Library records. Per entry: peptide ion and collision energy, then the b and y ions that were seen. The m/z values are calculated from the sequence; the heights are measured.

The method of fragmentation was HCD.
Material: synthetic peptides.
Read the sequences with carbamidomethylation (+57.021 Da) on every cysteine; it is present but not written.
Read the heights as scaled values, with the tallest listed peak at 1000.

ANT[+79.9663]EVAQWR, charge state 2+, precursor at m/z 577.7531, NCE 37
560.294; 1000 = y4
659.362; 800 = y5
788.405; 410 = y6
489.257; 250 = y3
361.198; 230 = y2
175.119; 190 = y1
186.087; 190 = b2
367.101; 50 = b3
496.144; 20 = b4
280.651; 10 = y4^2+

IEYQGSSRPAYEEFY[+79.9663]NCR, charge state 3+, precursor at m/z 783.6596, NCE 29
908.361; 1000 = y14^2+
1053.922; 890 = y16^2+
243.134; 570 = b2
1118.444; 200 = y17^2+
879.851; 140 = y13^2+
839.291; 120 = y5
836.335; 100 = y12^2+
972.391; 90 = y15^2+
692.222; 70 = y4
406.197; 50 = b3
449.193; 40 = y3
792.819; 40 = y11^2+
1428.529; 40 = y10
175.119; 30 = y1
968.333; 30 = y6
1260.439; 30 = y8

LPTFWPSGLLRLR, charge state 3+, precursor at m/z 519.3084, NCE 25
673.391; 1000 = y11^2+
549.333; 453 = y9^2+
721.917; 453 = y12^2+
622.867; 415 = y10^2+
456.293; 340 = y8^2+
211.144; 132 = b2
312.192; 38 = b3
459.260; 19 = b4

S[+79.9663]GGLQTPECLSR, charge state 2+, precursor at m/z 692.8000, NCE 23
761.361; 1000 = y6
862.409; 700 = y7
990.467; 430 = y8
282.049; 210 = b3
624.239; 180 = b6
552.279; 170 = y9^2+
395.133; 140 = b4
523.191; 110 = b5
262.151; 90 = y2
1103.551; 60 = y9
495.737; 50 = y8^2+
535.266; 50 = y4
175.119; 40 = y1
664.308; 40 = y5
225.027; 30 = b2
375.235; 20 = y3

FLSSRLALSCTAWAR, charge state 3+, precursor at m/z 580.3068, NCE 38
739.880; 1000 = y13^2+
175.119; 230 = y1
604.320; 210 = y5
796.422; 200 = y14^2+
851.383; 200 = y7
503.272; 180 = y4
432.235; 130 = y3
764.351; 130 = y6
775.446; 120 = b7
261.160; 100 = b2
964.467; 80 = y8
1035.504; 80 = y9
591.325; 70 = b5
696.364; 70 = y12^2+
246.156; 60 = y2
1148.588; 60 = y10
888.530; 30 = b8
652.848; 20 = y11^2+
704.409; 20 = b6
975.562; 20 = b9

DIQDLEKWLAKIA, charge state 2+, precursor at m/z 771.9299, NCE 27
727.406; 1000 = b12^2+
1212.626; 464 = b10
331.234; 362 = y3
657.874; 362 = y11^2+
1141.589; 319 = b9
472.204; 275 = b4
203.139; 217 = y2
402.271; 203 = y4
229.118; 188 = b2
714.330; 174 = b6
1028.505; 174 = b8
958.572; 159 = y8
357.177; 145 = b3
585.288; 145 = b5
670.864; 130 = b11^2+
829.529; 130 = y7
1186.683; 130 = y10
1340.721; 116 = b11
701.434; 101 = y6
1071.656; 72 = y9
515.355; 58 = y5
571.298; 43 = b9^2+
593.845; 43 = y10^2+
606.817; 43 = b10^2+
1314.742; 43 = y11

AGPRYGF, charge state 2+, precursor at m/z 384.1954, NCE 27
320.166; 1000 = y5^2+
639.325; 890 = y5
696.346; 540 = y6
166.086; 520 = y1
348.677; 330 = y6^2+
129.066; 310 = b2
602.305; 260 = b6
223.108; 160 = y2
542.272; 140 = y4
382.220; 100 = b4
386.171; 50 = y3
545.283; 50 = b5
226.119; 40 = b3

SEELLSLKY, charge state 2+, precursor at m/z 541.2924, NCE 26
217.082; 1000 = b2
865.503; 880 = y7
346.124; 620 = b3
510.292; 590 = y4
623.376; 570 = y5
736.460; 410 = y6
459.209; 360 = b4
182.081; 350 = y1
310.176; 330 = y2
572.293; 160 = b5
423.260; 120 = y3
659.325; 90 = b6
772.409; 70 = b7
433.255; 30 = y7^2+
450.755; 30 = b8^2+
900.504; 30 = b8
994.546; 30 = y8
497.776; 20 = y8^2+
312.192; 10 = y5^2+